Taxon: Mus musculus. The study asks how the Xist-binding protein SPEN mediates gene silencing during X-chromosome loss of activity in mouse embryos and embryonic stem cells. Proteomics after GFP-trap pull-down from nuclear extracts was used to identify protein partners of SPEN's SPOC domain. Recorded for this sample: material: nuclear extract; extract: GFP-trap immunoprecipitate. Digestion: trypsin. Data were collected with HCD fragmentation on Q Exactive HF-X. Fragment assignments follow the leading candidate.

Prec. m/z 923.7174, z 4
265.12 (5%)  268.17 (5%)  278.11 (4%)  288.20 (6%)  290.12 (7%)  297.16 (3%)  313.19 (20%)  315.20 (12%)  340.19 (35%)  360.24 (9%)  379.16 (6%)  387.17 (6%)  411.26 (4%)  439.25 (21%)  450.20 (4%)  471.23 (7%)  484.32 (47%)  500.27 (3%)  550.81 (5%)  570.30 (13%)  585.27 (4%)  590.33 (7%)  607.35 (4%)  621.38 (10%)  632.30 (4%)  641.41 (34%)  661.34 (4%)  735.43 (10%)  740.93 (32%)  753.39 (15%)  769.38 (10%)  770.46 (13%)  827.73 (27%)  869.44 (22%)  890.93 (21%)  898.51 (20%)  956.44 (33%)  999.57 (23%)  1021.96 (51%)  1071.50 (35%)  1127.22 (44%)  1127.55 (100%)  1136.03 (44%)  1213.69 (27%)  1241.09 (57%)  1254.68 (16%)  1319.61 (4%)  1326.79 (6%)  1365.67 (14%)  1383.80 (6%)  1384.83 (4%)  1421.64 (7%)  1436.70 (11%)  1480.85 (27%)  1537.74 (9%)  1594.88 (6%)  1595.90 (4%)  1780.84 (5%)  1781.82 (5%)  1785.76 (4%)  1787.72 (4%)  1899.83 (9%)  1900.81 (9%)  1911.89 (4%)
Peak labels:
y30+++: 1127.22
y6: 641.41
y14++: 740.93
y14: 1480.85
y11: 1213.69
y9: 999.57
b3: 313.19
y8: 898.51
y7: 770.46
y3: 360.24
int. PPEF: 471.23
y15: 1594.88
y13: 1383.80
y12: 1326.79
y10++: 550.81
int. PGL: 268.17
y11++: 607.35
int. AQP: 297.16
Sequence: LAQPPEFYEEAKLDDTSYNPGLLTTQEPAIGKR
Estimated probability: 90%
Alternative assignments: -
Formula: C165H255N41O55; Theoretical neutral mass: 3690.8417 Da; Intensity explained: 28%; Precursor neutral mass: 3690.840 Da
Probably co-isolated: SAMPIEVMMNETAQQNMENHPVIR/3 at m/z 924.10, with y2 288.20, b3 290.12, b4 387.17, y4 484.32, y5 621.38, y6 735.43, y11 1365.67, y12 1436.70, y15 1780.84, y16 1911.89